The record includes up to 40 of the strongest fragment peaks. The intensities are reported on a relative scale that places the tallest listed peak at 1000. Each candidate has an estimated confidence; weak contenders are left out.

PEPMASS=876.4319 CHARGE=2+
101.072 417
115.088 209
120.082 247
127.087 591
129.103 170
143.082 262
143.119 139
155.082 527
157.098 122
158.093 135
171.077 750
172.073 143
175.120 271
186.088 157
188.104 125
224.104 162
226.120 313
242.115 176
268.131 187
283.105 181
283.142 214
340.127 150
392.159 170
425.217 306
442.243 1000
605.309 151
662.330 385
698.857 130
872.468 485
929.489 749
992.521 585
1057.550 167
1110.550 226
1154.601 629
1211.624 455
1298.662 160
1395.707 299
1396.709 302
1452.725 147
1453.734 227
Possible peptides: {"GNQGPSGPQGPLGYP[Oxidation]GPR": "70%"}
Annotated peaks:
  101.072 imm. Q
  127.087 internal GP-CO
  143.082 internal P[Oxidation]G-CO
  155.082 internal GP
  158.093 y1-NH3+
  171.077 internal P[Oxidation]G
  172.073 b2+
  175.120 y1+
  186.088 internal QG
  224.104 internal GPS-H2O
  226.120 internal PQ
  242.115 internal GPS
  268.131 internal P[Oxidation]GP
  283.105 b3-NH3+
  283.142 internal QGP
  340.127 b4-NH3+
  425.217 y4-NH3+
  442.243 y4+
  605.309 y5+
  662.330 y6+
  872.468 y8+
  929.489 y9+
  1057.550 y10+
  1154.601 y11+
  1211.624 y12+
  1298.662 y13+
  1395.707 y14+
  1396.709 y14+ 13C
  1452.725 y15+
  1453.734 y15+ 13C

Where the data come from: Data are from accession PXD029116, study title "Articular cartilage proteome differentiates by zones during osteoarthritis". Source organism: Homo sapiens. Experimental condition: material: articular cartilage; extract: superficial zone. The peptides come from proteins digested with trypsin. The peptides were measured on Q Exactive.